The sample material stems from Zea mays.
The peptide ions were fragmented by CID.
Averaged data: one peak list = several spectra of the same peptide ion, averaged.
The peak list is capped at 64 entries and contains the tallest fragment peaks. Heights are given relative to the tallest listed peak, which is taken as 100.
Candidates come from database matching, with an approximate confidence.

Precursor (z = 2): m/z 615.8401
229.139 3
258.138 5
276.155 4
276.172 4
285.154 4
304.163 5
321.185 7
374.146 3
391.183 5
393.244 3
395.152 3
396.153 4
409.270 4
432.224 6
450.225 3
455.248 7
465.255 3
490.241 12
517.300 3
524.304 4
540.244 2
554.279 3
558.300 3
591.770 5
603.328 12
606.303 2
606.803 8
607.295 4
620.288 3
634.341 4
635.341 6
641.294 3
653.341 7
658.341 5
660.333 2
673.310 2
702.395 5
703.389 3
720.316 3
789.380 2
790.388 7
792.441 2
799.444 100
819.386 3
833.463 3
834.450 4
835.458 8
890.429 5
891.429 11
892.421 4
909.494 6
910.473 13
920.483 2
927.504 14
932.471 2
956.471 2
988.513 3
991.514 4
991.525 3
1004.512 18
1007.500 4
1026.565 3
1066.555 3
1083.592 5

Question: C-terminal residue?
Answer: Lysine, i.e. K.

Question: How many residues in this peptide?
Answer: Peptide length = 11 residues.

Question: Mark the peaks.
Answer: 276.155 y2 +EK | 391.183 y3 +D | 490.241 y4 +V | 603.328 y5 +I | 702.395 y6 +V | 799.444 y7 +P | 927.504 y8 +Q | 1026.565 y9 +V | 1083.592 y10 +G | 304.163 b3 +FGV | 432.224 b4 +Q | 258.138 y2-H2O | 374.146 y3-NH3 | 909.494 y8-H2O | 910.473 y8-NH3 | 455.248 y8-H2O²⁺ | 1066.555 b10-H2O | 276.172 a3 | 285.154 GVQ internal | 409.270 PVIV internal | 524.304 PVIVD internal | 653.341 PVIVDE internal | 703.389 y6+i

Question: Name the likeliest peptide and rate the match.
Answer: FGVQPVIVDEK
Certainty: almost certain

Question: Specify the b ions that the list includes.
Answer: b3 and b4.

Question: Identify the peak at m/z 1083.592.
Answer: Peak at m/z 1083.592, assigned y10: the last 10 residues (GVQPVIVDEK), charge 1+.